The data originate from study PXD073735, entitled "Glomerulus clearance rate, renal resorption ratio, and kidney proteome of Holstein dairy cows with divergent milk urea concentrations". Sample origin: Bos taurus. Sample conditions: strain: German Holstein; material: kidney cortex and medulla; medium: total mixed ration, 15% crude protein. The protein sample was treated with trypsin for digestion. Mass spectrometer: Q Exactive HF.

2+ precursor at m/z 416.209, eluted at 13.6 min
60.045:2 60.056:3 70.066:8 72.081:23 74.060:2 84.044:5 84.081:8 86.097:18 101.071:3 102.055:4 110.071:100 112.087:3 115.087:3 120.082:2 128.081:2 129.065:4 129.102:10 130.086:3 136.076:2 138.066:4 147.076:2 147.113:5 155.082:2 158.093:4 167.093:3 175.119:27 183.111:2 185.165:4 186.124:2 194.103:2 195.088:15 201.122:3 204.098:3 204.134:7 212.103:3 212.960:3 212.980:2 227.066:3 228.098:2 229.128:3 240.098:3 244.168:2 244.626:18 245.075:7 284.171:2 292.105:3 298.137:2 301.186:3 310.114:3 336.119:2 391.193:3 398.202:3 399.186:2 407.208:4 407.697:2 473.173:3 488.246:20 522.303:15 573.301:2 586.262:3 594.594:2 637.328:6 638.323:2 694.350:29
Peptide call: HGDYLAR (confidence 99%)
Modified residues: none; Backbone bonds with an ion: 6 of 6; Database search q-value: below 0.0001; Species: Bos taurus; Neutral mass: 830.403 Da
Annotation: 175.119 -> y(1), 522.303 -> y(4), 637.328 -> y(5), 694.350 -> y(6), 195.088 -> b(2), 310.114 -> b(3), 473.173 -> b(4), 586.262 -> b(5), 158.093 -> y(1)-NH3, 229.128 -> y(2)-NH3, 292.105 -> b(3)-H2O, 167.093 -> a(2), 407.208 -> parent-H2O++, 407.697 -> parent-NH3++, 336.119 -> internal GDY, 86.097 -> imm. L/I, 110.071 -> imm. H, 112.087 -> imm. R-NH3, 136.076 -> imm. Y